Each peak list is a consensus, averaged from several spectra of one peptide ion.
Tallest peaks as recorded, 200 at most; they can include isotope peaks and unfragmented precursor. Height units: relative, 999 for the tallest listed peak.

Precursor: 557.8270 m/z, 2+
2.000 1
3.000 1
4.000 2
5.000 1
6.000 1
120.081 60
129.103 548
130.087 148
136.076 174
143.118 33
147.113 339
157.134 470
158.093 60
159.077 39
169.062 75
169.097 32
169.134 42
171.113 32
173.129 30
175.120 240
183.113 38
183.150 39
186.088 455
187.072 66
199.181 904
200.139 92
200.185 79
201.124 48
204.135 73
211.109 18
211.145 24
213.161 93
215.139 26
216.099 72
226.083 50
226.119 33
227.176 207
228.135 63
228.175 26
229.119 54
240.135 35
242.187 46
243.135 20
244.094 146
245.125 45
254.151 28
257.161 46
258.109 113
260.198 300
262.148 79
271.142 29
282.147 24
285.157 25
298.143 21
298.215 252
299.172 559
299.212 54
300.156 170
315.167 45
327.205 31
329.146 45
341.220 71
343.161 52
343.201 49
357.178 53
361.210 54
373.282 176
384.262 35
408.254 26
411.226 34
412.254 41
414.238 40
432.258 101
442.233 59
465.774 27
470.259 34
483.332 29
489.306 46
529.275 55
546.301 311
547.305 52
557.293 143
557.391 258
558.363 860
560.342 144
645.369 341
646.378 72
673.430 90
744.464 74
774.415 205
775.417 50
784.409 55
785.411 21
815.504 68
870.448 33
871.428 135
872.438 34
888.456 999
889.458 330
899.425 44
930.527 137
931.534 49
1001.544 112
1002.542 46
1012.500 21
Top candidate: ALDAAIAKVDK
Match confidence: secure, 99%
Alternatives: none
Modifications: none
Matched intensity: 20%
Bond coverage: 8 of 10
Stretches of unproven order: A1-L2, V9-D10
Assignments: 147.113 is y1; 361.210 is y3; 489.306 is y4; 560.342 is y5; 673.430 is y6; 744.464 is y7; 815.504 is y8; 408.254 is y8^2; 930.527 is y9; 465.774 is y9^2; 300.156 is b3; 442.233 is b5; 129.103 is y1-H2O; 130.087 is y1-NH3; 343.201 is y3-H2O; 282.147 is b3-H2O; 157.134 is a2; 414.238 is a5; 931.534 is y9 M+1

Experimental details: The sample originates from Escherichia coli. The spectra were recorded with HCD fragmentation.